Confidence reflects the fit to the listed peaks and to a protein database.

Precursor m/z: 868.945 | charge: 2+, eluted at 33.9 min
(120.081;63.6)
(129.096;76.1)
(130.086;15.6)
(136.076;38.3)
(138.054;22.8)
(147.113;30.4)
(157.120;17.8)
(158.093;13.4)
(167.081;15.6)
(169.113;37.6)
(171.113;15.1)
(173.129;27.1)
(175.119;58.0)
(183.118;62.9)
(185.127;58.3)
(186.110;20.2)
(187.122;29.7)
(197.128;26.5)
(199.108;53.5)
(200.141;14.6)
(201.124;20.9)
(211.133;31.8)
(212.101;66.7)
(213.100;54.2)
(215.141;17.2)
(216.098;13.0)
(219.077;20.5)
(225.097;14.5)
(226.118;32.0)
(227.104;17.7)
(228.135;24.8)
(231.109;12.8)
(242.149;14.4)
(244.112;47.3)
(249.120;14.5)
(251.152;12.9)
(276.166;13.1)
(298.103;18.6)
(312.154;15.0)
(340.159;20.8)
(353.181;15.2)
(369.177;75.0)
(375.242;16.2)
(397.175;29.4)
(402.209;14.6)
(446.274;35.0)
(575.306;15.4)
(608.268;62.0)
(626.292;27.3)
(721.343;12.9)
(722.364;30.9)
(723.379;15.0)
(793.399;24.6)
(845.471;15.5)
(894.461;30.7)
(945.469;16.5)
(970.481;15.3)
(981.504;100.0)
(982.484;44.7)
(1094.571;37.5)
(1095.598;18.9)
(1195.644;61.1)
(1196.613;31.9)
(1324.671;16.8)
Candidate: QADVQTLSTAFEAVTR
How sure: 99%
Mods: none | Chemical formula: C74H121N21O27 | Cleavages seen: 9 of 15 | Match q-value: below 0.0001 | Source protein: Membrane-associated phosphatidylinositol transfer protein 1 (Pitpnm1, O35954) | Position in protein: 450-465 | Protein's organism: Mus musculus
Ions assigned: {"immonium F": 120.081, "y1-NH3": 158.093, "y1": 175.119, "y2": 276.166, "b3-NH3": 298.103, "y3": 375.242, "b4-NH3": 397.175, "y4": 446.274, "y5": 575.306, "y8": 894.461, "y9": 981.504, "y10": 1094.571, "y11": 1195.644}

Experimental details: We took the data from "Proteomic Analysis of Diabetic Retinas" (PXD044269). Organism of origin: Mus musculus. Experimental condition: strain: C57BL/6J; material: retina; extract: global proteome (no glycan enrichment). Enzymatic digestion was performed using trypsin. The instrument used was LTQ Orbitrap Velos.